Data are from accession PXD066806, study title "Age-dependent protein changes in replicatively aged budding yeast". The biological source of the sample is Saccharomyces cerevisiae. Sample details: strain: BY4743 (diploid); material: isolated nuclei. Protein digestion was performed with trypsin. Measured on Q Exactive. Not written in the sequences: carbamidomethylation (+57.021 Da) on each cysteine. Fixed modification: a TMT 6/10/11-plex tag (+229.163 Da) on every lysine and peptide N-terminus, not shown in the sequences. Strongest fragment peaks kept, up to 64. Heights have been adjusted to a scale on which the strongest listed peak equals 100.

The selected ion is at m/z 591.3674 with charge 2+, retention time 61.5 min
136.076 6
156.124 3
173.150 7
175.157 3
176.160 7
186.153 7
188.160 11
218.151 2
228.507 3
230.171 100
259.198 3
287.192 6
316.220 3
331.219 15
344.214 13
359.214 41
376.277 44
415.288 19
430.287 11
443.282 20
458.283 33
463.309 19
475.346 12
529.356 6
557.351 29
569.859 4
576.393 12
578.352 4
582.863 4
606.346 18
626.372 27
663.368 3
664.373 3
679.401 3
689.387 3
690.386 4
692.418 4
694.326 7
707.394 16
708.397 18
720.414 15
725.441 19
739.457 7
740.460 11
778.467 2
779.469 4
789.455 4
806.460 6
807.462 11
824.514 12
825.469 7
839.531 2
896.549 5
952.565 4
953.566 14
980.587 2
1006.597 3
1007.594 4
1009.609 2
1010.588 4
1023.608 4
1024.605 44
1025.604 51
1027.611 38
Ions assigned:
- imm(Y), 136.076
- intact tag, 230.171
- a1, 259.198
- b1, 287.192
- a2, 316.220
- b2, 344.214
- y1, 376.277
- a3, 415.288
- b3, 443.282
- y2, 475.346
- y3, 576.393
- a4, 578.352
- b4, 606.346
- a5, 679.401
- b5-H2O, 689.387
- b5, 707.394
- y4, 739.457
- a6, 778.467
- b6, 806.460
Putative peptide: GGVYTVK
Est. probability: 99%
Other candidates: none
Modified residues: only the fixed ones
Formula: C49[13C]8H94N10[15N]2O14
Theoretical neutral mass: 1180.7222 Da
Share of listed intensity explained: 36%
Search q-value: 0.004
Observed mass: 1180.720 Da
Peptide ends: one end was not made by the enzyme
Residues whose order the peaks leave open: none